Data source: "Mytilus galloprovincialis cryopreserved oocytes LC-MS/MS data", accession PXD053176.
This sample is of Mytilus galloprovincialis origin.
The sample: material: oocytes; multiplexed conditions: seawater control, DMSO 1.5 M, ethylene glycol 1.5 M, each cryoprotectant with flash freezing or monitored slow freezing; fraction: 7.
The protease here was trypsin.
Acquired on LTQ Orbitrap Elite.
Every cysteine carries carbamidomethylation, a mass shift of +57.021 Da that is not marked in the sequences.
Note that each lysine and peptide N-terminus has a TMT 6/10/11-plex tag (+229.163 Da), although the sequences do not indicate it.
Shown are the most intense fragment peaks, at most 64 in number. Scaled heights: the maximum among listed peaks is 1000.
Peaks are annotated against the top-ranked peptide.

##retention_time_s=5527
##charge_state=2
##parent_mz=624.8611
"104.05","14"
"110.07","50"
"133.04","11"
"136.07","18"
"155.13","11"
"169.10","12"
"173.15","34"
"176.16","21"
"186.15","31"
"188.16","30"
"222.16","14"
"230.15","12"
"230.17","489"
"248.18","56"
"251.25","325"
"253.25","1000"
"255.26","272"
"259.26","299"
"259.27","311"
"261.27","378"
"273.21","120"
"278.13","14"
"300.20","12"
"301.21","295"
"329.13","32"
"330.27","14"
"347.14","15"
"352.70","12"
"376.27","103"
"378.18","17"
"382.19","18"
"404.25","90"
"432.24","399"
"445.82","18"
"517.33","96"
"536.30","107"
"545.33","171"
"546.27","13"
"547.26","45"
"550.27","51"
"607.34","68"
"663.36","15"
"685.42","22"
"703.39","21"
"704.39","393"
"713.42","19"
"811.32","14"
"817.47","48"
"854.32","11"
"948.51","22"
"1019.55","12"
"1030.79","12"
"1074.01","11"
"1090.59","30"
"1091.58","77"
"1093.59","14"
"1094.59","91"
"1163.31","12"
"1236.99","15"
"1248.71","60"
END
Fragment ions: 376.27 y1 +K, 536.30 y2 +C, 607.34 y3 +A, 704.39 y4 +P, 352.70 y4++, 817.47 y5 +L, 948.51 y6 +M, 301.21 b1 +A, 432.24 b2 +M, 545.33 b3 +L, 713.42 b5 +PA, 273.21 a1, 404.25 a2, 517.33 a3, 685.42 a5, 1248.71 precursor, 329.13 int(PAC), 104.05 imm M, 133.04 imm C(cam), 230.17 whole tag
Possible identities:
* AMLPACK, confident, 99%
Formula: C49[13C]8H99N11[15N]2O13S2
Monoisotopic mass: 1247.7136 Da
Precursor mass error: -4.7 ppm
Explained intensity: 43%
Protein: Nuclear pore complex protein (MGAL_10B047593, A0A8B6EHD1)
Observed mass: 1247.708 Da